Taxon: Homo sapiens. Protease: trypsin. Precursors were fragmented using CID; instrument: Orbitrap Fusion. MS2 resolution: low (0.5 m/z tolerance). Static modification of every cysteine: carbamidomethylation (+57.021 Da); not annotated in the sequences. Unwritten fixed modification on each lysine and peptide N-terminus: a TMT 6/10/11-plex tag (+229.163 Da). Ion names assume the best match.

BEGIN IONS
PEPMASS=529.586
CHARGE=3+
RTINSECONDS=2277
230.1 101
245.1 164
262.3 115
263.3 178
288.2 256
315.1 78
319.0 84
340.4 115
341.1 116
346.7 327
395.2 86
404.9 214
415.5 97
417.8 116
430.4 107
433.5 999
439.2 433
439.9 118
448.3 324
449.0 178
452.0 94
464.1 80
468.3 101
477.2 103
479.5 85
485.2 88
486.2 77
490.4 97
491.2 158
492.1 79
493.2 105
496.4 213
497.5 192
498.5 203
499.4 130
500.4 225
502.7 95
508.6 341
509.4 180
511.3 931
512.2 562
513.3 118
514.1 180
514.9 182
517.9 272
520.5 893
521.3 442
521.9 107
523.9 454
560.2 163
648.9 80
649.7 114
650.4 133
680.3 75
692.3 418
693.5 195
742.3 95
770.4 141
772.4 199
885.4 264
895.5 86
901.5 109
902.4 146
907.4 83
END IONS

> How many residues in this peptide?
12 amino acid residues.

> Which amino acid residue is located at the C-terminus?
Arginine, written R.

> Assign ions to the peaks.
262.3 y2
692.3 y6
346.7 y6++
907.4 y8
560.2 y10++
468.3 b2
680.3 b4
404.9 b5++
895.5 b6
448.3 b6++
245.1 y2-NH3
523.9 prec-H2O+++
693.5 y6 isotope

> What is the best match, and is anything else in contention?
1) HTPDQSPGM[+15.9949]ESR - almost certain

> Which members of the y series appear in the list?
y2, y6, y8 and y10.

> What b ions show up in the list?
b2, b4, b5 and b6.

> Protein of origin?
G protein-regulated inducer of neurite outgrowth 1 (GPRIN1, Q7Z2K8), residues 59 to 70.

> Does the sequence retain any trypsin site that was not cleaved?
It has none.